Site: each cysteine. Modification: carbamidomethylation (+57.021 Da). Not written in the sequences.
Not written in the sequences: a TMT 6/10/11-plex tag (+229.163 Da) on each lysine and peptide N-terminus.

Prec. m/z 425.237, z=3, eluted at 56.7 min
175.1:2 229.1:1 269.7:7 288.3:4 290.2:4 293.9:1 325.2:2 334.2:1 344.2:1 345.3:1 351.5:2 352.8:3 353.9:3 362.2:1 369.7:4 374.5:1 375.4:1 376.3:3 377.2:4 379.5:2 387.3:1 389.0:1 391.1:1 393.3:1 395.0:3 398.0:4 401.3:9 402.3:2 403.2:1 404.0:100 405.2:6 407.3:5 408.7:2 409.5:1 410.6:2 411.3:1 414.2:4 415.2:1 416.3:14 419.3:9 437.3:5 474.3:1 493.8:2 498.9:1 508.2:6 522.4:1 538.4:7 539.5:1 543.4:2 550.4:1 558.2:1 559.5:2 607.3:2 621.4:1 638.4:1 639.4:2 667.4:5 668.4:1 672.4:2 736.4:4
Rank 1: M(ox)MVEHLLR, moderate, 80% / MM(ox)VEHLLR, very low, 20%
Organism: Homo sapiens; Precursor neutral mass: 1272.689 Da
Fragment assignments (top candidate): 269.7: y4^2 | 288.3: y2 | 377.2: b1 | 401.3: y3 | 402.3: y3 M+1 | 419.3: precursor-H2O^3 | 437.3: b5^2 | 493.8: b6^2 | 508.2: b2 | 538.4: y4 | 539.5: y4 M+1 | 607.3: b3 | 667.4: y5 | 668.4: y5 M+1 | 736.4: b4

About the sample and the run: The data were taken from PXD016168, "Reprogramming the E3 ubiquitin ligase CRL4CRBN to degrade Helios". Organism: Homo sapiens. Sample details: run type: fraction series; strain: Jurkat; material: cells; health: T-cell acute lymphoblastic leukemia cell line; time: 4 hours; tmt channels: vehicle (DMSO) x3, ALV1 1 µM, ALV2 1 µM; fraction: 24. Digestion enzyme: trypsin. The spectra come from Orbitrap Fusion Lumos, and fragmentation was by CID. The fragment scans are low resolution (about ±0.5 m/z).